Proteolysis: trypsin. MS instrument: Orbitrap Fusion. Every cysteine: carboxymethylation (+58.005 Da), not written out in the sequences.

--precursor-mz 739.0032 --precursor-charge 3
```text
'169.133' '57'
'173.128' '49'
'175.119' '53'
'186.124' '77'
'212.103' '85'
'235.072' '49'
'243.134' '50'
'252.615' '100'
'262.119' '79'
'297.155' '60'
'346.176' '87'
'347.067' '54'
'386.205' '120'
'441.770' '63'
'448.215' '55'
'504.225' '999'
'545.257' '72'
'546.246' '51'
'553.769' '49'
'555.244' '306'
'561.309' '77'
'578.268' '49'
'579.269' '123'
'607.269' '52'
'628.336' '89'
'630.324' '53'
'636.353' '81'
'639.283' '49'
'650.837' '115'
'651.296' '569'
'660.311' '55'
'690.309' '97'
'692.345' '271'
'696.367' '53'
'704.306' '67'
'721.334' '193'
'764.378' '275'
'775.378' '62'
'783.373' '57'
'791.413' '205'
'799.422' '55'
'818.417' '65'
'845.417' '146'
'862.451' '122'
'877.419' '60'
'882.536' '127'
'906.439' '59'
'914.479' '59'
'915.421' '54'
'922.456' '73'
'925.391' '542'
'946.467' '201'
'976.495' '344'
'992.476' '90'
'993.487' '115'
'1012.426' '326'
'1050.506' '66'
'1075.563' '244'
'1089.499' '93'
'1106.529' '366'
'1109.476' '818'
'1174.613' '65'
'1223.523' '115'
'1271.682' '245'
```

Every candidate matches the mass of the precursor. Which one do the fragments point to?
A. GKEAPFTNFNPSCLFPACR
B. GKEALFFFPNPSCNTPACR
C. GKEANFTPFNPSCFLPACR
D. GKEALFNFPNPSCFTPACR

The peptide is GKEAPFTNFNPSCLFPACR (A).

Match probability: 99%
Ion assignments:
ion	m/z
y4	504.23
y9	1109.48
y5	651.30
y7	925.39
b10	1106.53
y8	1012.43
y9++	555.24
y6	764.38
int. PFTNFN	721.33
b8	845.42
b4	386.21
y10	1223.52
y4++	252.62
b10-NH3	1089.50
b9	992.48
int. PFT	346.18
int. NP	212.10
int. NF	262.12
b2	186.12
b10-NH3++	545.26
b3-H2O	297.16
b6	630.32
y1	175.12
b10++	553.77
Probable co-eluting peptide: ASAFALQEQPVVNAVIDDTTK (3+), giving y6 692.35, y7 791.41, y8 862.45, b9 946.47, y9 976.50, y10 1075.56, y12 1271.68